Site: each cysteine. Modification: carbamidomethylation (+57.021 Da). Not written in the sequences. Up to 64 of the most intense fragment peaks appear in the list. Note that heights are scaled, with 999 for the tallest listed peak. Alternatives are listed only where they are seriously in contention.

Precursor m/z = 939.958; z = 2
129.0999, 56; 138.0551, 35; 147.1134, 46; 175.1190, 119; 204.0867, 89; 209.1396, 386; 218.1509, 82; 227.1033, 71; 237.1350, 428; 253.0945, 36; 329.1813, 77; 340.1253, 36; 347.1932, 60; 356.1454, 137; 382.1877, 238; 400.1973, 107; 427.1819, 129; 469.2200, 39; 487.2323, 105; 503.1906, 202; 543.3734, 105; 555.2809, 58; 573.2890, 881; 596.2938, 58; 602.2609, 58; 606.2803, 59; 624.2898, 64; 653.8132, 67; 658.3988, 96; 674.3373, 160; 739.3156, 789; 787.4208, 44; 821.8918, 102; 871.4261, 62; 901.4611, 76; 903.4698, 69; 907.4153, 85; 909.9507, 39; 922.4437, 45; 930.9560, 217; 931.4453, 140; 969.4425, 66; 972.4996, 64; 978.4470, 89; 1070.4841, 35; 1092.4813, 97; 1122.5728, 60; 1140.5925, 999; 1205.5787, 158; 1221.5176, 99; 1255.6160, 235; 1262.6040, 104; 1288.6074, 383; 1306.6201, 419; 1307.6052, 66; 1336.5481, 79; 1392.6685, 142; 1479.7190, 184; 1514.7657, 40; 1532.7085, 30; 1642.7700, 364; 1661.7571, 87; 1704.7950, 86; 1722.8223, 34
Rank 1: HVYSHDPAANLTPEEAK
Est. probability: 90%
Modifications: none | Chemical formula: C82H123N23O28 | Explained intensity: 86% | Bonds covered: 14 of 16 | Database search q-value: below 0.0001 | Residues the ladder does not order: P7-A8, P13-E14
Annotated peaks: y1 (147.1134), a2 (209.1396), y2 (218.1509), internal PE (227.1033), b2 (237.1350), internal HD (253.0945), y3-H2O (329.1813), internal SHD (340.1253), y3 (347.1932), internal PEE (356.1454), b3-H2O (382.1877), b3 (400.1973), internal PEEA (427.1819), b4-H2O (469.2200), b4 (487.2323), internal YSHD (503.1906), y5-H2O (555.2809), y5 (573.2890), a5 (596.2938), b5-H2O (606.2803), b5 (624.2898), b12^2+ (653.8132), y6 (674.3373), b6 (739.3156), y7 (787.4208), y15^2+ (821.8918), y16^2+ (871.4261), y8 (901.4611), b8 (907.4153), precursor-H2O^2+ (930.9560), precursor-NH3^2+ (931.4453), y9 (972.4996), b9 (978.4470), b10 (1092.4813), y11-H2O (1122.5728), y11 (1140.5925), b11 (1205.5787), y12 (1255.6160), b12-H2O (1288.6074), b12 (1306.6201), y13 (1392.6685), y14 (1479.7190), b14 (1532.7085), y15 (1642.7700), b15 (1661.7571)

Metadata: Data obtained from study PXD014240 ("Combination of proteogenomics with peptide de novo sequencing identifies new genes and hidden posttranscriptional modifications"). The origin of the sample is Sordaria macrospora. Conditions of this sample: strain: R19027 (wild type); genotype: wild type; genome: PRJNA391581; material: mycelium; time: 7 days; medium: BMM liquid medium; method: trypsin digestion, pH 8. Proteins were digested with trypsin.